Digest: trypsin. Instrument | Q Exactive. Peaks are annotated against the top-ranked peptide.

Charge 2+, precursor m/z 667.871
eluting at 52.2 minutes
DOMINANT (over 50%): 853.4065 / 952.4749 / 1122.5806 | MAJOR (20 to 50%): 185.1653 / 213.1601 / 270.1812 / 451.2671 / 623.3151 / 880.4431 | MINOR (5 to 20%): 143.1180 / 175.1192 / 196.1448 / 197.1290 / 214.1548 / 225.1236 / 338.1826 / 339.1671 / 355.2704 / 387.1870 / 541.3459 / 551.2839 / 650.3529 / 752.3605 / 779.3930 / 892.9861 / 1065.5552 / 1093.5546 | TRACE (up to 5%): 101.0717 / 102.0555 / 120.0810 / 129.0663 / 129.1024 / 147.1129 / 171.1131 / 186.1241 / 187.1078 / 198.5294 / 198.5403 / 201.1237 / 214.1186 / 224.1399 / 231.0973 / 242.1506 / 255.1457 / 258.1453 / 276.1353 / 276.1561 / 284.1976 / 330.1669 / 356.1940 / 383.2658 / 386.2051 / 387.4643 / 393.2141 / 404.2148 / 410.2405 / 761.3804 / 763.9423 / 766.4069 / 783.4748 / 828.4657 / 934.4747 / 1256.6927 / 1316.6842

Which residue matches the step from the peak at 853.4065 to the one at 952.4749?
For a gap of 99.0684, the match is valine (V), with residue mass 99.0684.

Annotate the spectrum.
1122.5806 y10 | 952.4749 y8 | 853.4065 y7 | 185.1653 a2 | 270.1812 b3 | 451.2671 y3 | 213.1601 b2 | 623.3151 y5 | 752.3605 y6 | 355.2704 a4 | 175.1192 y1 | 1065.5552 y9 | 338.1826 y2 | 143.1180 internal IG-CO | 387.1870 internal VTEG | 231.0973 internal TE | 330.1669 internal VTE | 171.1131 internal IG | 284.1976 internal IGI | 383.2658 b4 | 102.0555 E immonium | 201.1237 internal VT

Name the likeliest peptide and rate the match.
VIGIVTEGDIYR, probability 99%
Looks chimeric with: QLNVTEVFQEK, charge 2, m/z 667.85; its peaks: 147.1129 y1 | 242.1506 b2 | 276.1561 y2 | 356.1940 b3 | 404.2148 y3 | 551.2839 y4 | 650.3529 y5 | 779.3930 y6 | 880.4431 y7 | 1093.5546 y9